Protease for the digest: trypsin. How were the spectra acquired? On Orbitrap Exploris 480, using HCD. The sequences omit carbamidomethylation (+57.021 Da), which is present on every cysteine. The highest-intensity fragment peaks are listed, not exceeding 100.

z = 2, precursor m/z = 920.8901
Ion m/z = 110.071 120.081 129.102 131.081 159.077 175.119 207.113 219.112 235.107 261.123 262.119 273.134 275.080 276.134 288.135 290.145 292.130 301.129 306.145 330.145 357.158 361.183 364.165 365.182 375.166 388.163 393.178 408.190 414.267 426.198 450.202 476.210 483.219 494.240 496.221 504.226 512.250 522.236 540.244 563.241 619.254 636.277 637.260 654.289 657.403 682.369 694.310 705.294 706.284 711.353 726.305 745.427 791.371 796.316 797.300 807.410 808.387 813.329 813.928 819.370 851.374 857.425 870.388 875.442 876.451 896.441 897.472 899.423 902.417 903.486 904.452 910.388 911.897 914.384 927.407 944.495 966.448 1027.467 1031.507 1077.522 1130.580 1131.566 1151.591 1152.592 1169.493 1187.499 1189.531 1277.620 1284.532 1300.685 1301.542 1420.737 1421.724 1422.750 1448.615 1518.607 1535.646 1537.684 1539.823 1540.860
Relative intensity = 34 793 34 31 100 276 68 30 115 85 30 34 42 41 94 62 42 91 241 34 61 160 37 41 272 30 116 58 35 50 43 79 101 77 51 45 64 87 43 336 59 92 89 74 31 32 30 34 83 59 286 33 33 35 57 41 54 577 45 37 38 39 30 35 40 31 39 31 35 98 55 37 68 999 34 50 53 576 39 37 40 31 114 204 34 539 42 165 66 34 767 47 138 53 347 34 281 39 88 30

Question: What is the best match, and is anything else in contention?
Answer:
- TGFSFNCLTSYSDADR [confident, 99%]

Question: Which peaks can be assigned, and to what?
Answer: 914.384 (y8); 120.081 (immonium F); 1301.542 (y11); 813.329 (y7); 1027.467 (y9); 1187.499 (y10); 1448.615 (y12); 563.241 (y5); 726.305 (y6); 1535.646 (y13); 175.119 (y1); 375.166 (b4-H2O); 306.145 (b3); 361.183 (y3); 393.178 (b4); 235.107 (int FS); 159.077 (b2); 288.135 (b3-H2O); 636.277 (b6-H2O); 637.260 (b6-NH3); 522.236 (b5-H2O); 476.210 (y4); 654.289 (b6); 207.113 (int FS-CO); 911.897 (precursor-H2O 2+); 512.250 (a5); 290.145 (y2); 797.300 (b7-NH3); 496.221 (int FSFN); 540.244 (b5); 292.130 (int GFS); 275.080 (int NC); 365.182 (a4); 796.316 (b7-H2O); 927.407 (b8); 1169.493 (y10-H2O); 1518.607 (y13-NH3); 131.081 (a2); 388.163 (int NCL); 262.119 (int FN)

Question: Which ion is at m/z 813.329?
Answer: The peak at m/z 813.329 comes from y7, that is, the last 7 residues (SYSDADR), charge 1+.

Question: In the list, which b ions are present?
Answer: b2, b3, b4, b5, b6 and b8.

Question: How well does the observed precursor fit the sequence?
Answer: The m/z should be 920.8940 in theory, so the error is -4.2 ppm.